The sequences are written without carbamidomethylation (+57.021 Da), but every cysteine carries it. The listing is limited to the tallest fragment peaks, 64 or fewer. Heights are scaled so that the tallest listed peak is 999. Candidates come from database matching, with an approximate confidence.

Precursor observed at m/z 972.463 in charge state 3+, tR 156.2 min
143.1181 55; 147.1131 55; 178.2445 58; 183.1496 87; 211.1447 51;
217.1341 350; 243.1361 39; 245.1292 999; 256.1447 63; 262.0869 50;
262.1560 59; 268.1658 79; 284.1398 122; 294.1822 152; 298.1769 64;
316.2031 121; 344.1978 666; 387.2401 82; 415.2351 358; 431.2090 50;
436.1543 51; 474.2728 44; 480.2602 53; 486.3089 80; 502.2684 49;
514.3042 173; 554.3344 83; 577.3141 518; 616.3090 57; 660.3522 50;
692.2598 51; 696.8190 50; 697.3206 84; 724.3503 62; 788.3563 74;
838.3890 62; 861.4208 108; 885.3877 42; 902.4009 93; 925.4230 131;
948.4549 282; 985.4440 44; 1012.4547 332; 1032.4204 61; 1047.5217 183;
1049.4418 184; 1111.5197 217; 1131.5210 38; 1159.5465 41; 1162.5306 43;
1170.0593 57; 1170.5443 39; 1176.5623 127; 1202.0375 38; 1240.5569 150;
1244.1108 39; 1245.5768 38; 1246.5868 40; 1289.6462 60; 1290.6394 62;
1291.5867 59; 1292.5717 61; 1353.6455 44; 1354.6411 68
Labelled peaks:
143.1181: a2
147.1131: y1
268.1658: b3
294.1822: y2
298.1769: internal PIS
344.1978: internal VPF
387.2401: a4
415.2351: b4
431.2090: internal PWF
480.2602: y3
486.3089: a5
502.2684: internal PISGF
514.3042: b5
554.3344: internal PFVPI
577.3141: y4
616.3090: internal PISGFN
660.3522: y5-64
724.3503: y5
838.3890: y6
861.4208: y7-64
885.3877: y15-17(2+)
925.4230: y7
948.4549: y8-64
1012.4547: y8
1047.5217: y9-64
1111.5197: y9
1176.5623: y10-64
1240.5569: y10
1289.6462: y11-64
1290.6394: y11-64 isotope
1353.6455: y11
1354.6411: y11 isotope
Leading candidate: AVPFVPISGFNGDNM[Oxidation]LEVSSNM[Oxidation]PWFK (prob. 99%)
Elemental formula: C133H195N31O39S2
Monoisotopic mass: 2914.3670 Da
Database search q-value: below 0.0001
From protein: Elongation factor 1-alpha (eef-1A.1, P53013)
Protein positions: 187-212
Taxon: Caenorhabditis elegans
Order not shown by the fragments: A1-P3, P6-M15

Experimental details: Taxonomy: Caenorhabditis elegans. The study asks how two protective Pseudomonas isolates from the natural C. elegans microbiota change the host proteome. Wild-type worms were raised on peptone-free medium plates with lawns of P. lurida MYb11, P. fluorescens MYb115 or the control E. coli OP50, and were harvested as young adults, with four biological replicates per diet. Recorded for this sample: material: whole body; genotype: wild type; treatment: Pseudomonas lurida MYb11; time: 12 h post L4 (young adult); medium: peptone-free medium plates. The proteins underwent trypsin digestion. Measured on Orbitrap Fusion Lumos (HCD).